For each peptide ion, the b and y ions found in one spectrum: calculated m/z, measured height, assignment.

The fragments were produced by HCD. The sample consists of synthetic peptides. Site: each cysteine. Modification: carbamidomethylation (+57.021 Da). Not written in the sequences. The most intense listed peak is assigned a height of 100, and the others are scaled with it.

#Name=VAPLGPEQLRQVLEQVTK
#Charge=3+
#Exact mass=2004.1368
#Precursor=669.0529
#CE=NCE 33
147.113 [4] = y1
171.113 [9] = b2
248.160 [14] = y2
268.166 [10] = b3
347.229 [4] = y3
438.271 [1] = b5
475.287 [4] = y4
550.825 [1] = y9^2
604.330 [3] = y5
671.396 [4] = y11^2
717.414 [3] = y6
735.917 [2] = y12^2
784.444 [19] = y13^2
812.954 [100] = y14^2
869.497 [33] = y15^2
918.023 [26] = y16^2
944.541 [1] = y8
953.541 [2] = y17^2

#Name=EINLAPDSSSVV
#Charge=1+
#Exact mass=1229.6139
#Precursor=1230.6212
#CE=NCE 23
357.177 [1] = b3
470.261 [4] = b4
541.298 [17] = b5
638.351 [1] = b6
690.330 [100] = y7
753.378 [1] = b7
761.368 [17] = y8
840.410 [3] = b8
874.452 [3] = y9
927.442 [7] = b9
988.495 [6] = y10
1014.474 [6] = b10
1113.542 [19] = b11

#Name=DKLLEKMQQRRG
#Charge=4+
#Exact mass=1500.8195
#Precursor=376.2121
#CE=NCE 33
232.140 [3] = y2
244.129 [14] = b2
258.654 [2] = y4^2
301.836 [2] = y7^3
322.683 [19] = y5^2
357.213 [17] = b3
372.202 [7] = b9^3
382.545 [12] = y9^3
388.203 [100] = y6^2
420.240 [14] = y10^3
452.251 [79] = y7^2
462.938 [3] = y11^3
470.297 [7] = b4
516.772 [84] = y8^2
573.314 [55] = y9^2
629.856 [9] = y10^2

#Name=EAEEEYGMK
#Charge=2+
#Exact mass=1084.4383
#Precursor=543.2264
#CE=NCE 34
147.113 [50] = y1
201.087 [23] = b2
278.153 [27] = y2
330.130 [3] = b3
335.175 [100] = y3
459.172 [2] = b4
498.238 [93] = y4
627.281 [59] = y5
756.323 [66] = y6
885.366 [44] = y7
956.403 [12] = y8

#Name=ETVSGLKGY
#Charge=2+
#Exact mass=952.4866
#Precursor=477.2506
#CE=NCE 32
182.081 [12] = y1
231.098 [17] = b2
239.103 [7] = y2
312.671 [3] = y6^2
367.198 [65] = y3
480.282 [10] = y4
537.303 [38] = y5
624.335 [100] = y6
723.404 [28] = y7
772.420 [1] = b8
824.451 [3] = y8

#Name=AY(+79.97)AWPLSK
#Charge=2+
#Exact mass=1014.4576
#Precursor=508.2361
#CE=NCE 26
147.113 [9] = y1
234.145 [25] = y2
315.074 [52] = b2
347.229 [6] = y3
386.111 [58] = b3
444.282 [100] = y4
572.190 [28] = b4
630.361 [21] = y5
669.243 [6] = b5
701.398 [51] = y6
782.327 [3] = b6
869.359 [2] = b7
944.428 [18] = y7

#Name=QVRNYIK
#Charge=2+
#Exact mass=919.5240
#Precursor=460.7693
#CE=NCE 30
147.113 [64] = y1
228.134 [3] = b2
260.197 [11] = y2
331.174 [18] = b5^2
347.206 [2] = y5^2
384.235 [3] = b3
387.716 [4] = b6^2
423.260 [2] = y3
498.278 [24] = b4
661.342 [100] = b5
693.404 [30] = y5
774.426 [54] = b6

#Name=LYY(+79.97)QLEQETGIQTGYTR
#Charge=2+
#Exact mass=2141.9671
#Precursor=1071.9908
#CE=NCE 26
175.119 [13] = y1
276.167 [17] = y2
277.155 [14] = b2
439.230 [8] = y3
496.251 [35] = y4
520.184 [50] = b3
597.299 [50] = y5
648.243 [61] = b4
725.358 [100] = y6
761.327 [44] = b5
838.442 [20] = y7
890.370 [41] = b6
895.463 [72] = y8
933.917 [14] = y15^2
996.511 [82] = y9
1018.428 [24] = b7
1125.553 [75] = y10
1147.471 [23] = b8
1248.518 [14] = b9
1253.612 [73] = y11
1305.540 [10] = b10
1382.655 [75] = y12
1418.624 [18] = b11
1495.739 [32] = y13
1546.682 [4] = b12
1623.797 [17] = y14
1866.827 [4] = y15

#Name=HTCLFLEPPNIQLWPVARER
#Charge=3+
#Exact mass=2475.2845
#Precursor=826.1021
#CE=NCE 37
175.119 [18] = y1
239.114 [27] = b2
304.162 [2] = y2
399.145 [2] = b3
457.254 [3] = y7^2
512.229 [8] = b4
659.297 [7] = b5
727.421 [15] = y6
739.915 [14] = y12^2
772.381 [3] = b6
788.441 [100] = y13^2
852.963 [7] = y14^2
901.424 [11] = b7
909.505 [9] = y15^2
913.500 [11] = y7
983.039 [14] = y16^2
1039.581 [7] = y17^2
1119.596 [19] = y18^2
1170.120 [15] = y19^2
1575.875 [7] = y13

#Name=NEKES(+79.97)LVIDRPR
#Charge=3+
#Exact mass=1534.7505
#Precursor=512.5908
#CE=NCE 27
175.119 [15] = y1
214.640 [62] = y3^2
244.093 [33] = b2
272.172 [6] = y2
328.696 [38] = y5^2
378.230 [19] = y6^2
428.273 [14] = y3
434.772 [36] = y7^2
518.271 [11] = y8^2
543.300 [9] = y4
582.792 [15] = y9^2
646.840 [100] = y10^2
656.384 [6] = y5
711.361 [22] = y11^2
1108.492 [7] = b9

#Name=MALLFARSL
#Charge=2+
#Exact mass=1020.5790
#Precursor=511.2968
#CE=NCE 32
132.102 [1] = y1
203.085 [57] = b2
219.134 [2] = y2
316.169 [35] = b3
353.716 [1] = y6^2
375.235 [4] = y3
429.253 [2] = b4
446.272 [23] = y4
576.321 [2] = b5
593.341 [100] = y5
706.425 [73] = y6
803.460 [1] = b7
819.509 [45] = y7
890.546 [25] = y8

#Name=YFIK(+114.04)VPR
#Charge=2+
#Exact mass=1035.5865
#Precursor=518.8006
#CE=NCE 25
175.119 [2] = y1
272.172 [37] = y2
307.193 [3] = y4^2
311.139 [78] = b2
363.735 [66] = y5^2
371.240 [28] = y3
424.223 [9] = b3
437.269 [29] = y6^2
613.378 [78] = y4
666.361 [8] = b4
726.462 [100] = y5
765.429 [11] = b5
873.531 [13] = y6

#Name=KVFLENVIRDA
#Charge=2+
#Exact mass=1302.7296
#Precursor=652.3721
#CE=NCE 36
228.171 [7] = b2
361.183 [6] = y3
375.239 [4] = b3
474.267 [8] = y4
488.323 [2] = b4
573.336 [5] = y5
617.366 [2] = b5
687.378 [25] = y6
816.421 [35] = y7
830.477 [1] = b7
929.505 [35] = y8
1076.573 [100] = y9
1175.642 [30] = y10

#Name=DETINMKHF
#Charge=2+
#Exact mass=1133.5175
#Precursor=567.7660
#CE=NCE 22
166.086 [66] = y1
245.077 [39] = b2
303.145 [20] = y2
346.124 [42] = b3
431.240 [6] = y3
445.731 [100] = y7^2
485.227 [69] = b8^2
510.253 [58] = y8^2
562.281 [54] = y4
676.324 [55] = y5
789.408 [24] = y6
890.455 [35] = y7